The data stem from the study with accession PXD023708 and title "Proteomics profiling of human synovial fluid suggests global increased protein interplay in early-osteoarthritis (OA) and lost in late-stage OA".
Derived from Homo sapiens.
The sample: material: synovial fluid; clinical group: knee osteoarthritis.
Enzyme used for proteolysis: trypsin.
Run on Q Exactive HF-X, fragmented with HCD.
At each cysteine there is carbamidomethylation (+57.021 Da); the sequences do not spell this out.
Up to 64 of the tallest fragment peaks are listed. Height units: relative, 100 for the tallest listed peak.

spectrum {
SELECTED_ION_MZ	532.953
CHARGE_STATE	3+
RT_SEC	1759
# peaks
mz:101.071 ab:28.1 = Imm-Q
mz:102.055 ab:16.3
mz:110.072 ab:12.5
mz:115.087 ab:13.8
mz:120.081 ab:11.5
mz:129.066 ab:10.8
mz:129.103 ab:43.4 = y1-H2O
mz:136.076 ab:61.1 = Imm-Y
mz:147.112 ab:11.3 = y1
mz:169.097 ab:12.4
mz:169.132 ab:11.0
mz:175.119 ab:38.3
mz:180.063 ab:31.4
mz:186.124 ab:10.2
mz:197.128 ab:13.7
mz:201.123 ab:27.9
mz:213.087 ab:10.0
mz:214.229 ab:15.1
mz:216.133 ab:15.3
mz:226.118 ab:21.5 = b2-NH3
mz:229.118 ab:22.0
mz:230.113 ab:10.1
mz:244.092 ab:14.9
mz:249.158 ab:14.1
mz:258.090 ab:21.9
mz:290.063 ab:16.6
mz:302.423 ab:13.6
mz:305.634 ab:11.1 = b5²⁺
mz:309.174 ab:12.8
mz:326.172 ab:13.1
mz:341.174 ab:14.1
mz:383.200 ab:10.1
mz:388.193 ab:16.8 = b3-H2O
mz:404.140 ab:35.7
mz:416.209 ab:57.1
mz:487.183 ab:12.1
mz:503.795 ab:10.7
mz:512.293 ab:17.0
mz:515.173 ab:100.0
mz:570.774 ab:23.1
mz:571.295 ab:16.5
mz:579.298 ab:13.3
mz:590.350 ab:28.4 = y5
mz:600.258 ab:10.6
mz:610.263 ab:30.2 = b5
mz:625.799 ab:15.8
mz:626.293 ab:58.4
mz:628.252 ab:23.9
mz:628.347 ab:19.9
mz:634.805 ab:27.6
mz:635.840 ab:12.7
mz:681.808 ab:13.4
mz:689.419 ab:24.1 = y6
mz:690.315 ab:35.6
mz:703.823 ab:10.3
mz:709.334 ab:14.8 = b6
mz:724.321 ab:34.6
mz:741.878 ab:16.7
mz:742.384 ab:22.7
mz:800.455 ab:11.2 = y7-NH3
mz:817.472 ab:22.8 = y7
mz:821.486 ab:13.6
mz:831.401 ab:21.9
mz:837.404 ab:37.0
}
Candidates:
  NKYGM(+15.99)VAQVTQTLK (0.90)
Modified residues: oxidation on M5 | Formula: C69H117N19O22S | Theoretical neutral mass: 1595.8341 Da | Intensity explained: 23% | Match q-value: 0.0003 | Protein: Apolipoprotein B-100 (APOB, P04114) | Order taken from the database: N1-M5, T10-L13